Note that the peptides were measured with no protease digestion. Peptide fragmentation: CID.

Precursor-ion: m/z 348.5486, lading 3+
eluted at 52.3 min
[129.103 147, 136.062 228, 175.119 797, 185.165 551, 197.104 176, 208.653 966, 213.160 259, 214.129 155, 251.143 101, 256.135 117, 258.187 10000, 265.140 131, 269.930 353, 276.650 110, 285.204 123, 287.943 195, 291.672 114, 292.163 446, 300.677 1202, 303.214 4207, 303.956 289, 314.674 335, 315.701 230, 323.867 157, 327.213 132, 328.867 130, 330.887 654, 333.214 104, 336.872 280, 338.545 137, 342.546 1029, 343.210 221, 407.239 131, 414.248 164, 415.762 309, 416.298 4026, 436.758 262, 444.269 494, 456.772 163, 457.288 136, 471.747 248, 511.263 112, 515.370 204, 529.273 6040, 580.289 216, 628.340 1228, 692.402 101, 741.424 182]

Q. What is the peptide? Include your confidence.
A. GRLSDVLKR
Certainty: 99%
Next best: none found

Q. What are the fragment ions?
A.
y1 175.12
internal VL-CO 185.17
b2-NH3 197.10
y3(2+) 208.65
internal VL 213.16
b2 214.13
b5-H2O(2+) 256.14
y4(2+) 258.19
b5(2+) 265.14
y2-H2O 285.20
y2 303.21
b6(2+) 314.67
y5(2+) 315.70
b3 327.21
p-H2O(3+) 342.55
b4 414.25
y7(2+) 415.76
y3 416.30
b5-H2O 511.26
y4 515.37
b5 529.27
b6 628.34
b7 741.42